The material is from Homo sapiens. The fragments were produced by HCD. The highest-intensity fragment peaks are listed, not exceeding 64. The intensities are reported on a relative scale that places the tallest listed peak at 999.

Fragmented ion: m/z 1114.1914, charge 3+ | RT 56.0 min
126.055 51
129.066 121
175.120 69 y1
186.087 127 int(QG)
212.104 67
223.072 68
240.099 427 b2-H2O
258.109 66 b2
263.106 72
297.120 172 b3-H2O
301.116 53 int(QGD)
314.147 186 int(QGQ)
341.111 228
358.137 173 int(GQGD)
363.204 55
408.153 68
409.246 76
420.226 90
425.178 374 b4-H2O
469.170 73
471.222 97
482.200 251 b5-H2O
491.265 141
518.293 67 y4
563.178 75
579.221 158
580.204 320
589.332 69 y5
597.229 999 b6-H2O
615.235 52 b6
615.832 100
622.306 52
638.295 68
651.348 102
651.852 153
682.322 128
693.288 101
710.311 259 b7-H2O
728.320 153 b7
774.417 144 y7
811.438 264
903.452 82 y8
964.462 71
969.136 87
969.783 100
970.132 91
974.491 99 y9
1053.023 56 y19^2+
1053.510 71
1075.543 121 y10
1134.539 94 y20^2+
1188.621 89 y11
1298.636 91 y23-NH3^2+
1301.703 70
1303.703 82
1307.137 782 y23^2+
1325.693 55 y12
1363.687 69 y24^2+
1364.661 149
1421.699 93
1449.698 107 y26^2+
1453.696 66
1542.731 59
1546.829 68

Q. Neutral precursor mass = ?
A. 3339.552 Da, obtained as 3 × (m/z − 1.00728).

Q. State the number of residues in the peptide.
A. 30 residues in total.

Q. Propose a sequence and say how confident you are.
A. EQGQGDIPTFYTYEEGLSHLTAEGQATLER
Match probability: 0.99

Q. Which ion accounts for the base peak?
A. The peak at m/z 597.229 is the ion b6-H2O, which here means the first 6 residues (EQGQGD), charge 1+ after loss of water.

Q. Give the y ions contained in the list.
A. y1, y4, y5, y7, y8, y9, y10, y11, y12, y19, y20, y23, y24 and y26.

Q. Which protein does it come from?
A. Methylosome subunit pICln (CLNS1A, P54105), residues 158 to 187.